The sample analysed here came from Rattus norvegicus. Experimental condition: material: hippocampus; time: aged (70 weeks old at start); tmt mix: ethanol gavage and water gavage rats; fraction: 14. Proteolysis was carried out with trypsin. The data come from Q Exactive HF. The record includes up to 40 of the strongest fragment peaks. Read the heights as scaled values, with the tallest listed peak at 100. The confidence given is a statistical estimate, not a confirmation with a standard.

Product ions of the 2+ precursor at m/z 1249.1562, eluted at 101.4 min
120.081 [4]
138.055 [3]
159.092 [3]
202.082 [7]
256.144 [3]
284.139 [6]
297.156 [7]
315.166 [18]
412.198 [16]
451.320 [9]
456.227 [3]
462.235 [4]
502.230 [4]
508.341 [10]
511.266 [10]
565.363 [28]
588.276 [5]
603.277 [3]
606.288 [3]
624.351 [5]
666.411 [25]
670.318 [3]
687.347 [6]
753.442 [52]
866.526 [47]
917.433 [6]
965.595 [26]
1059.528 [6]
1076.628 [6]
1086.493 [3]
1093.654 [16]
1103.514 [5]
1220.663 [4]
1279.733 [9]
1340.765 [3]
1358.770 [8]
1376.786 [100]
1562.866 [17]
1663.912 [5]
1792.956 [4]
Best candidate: NSLFGSVETWPWQVLSTGGK[TMTpro] (confident)
Formula: C109[13C]7H174N26[15N]2O33
Monoisotopic mass: 2496.2974 Da
Error: +0.2 ppm
Matched intensity: 94%
Cleavages seen: 17 of 19
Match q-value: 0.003
Protein: Heme-binding protein 1 (Hebp1, A0A9K3Y6Z3)
Residues the ladder does not order: N1-S2, G5-S6
Ion assignments:
ion	m/z
y10	1376.786
y5	753.442
y6	866.526
y3	565.363
y7	965.595
y4	666.411
b3	315.166
y11	1562.866
internal PWQ	412.198
y8	1093.654
y2	508.341
internal PWQV	511.266
y9	1279.733
y1	451.320
y10-H2O	1358.770
b2	202.082
b3-H2O	297.156
y8-NH3	1076.628
b7-H2O	687.347
b9-H2O	917.433
internal WP	284.139
b6-H2O	588.276
y12	1663.912
internal PWQVL	624.351
b10-H2O	1103.514
y13	1792.956
b5-NH3	502.230
imm F	120.081
b4	462.235
imm W	159.092
b6	606.288
internal WP-CO	256.144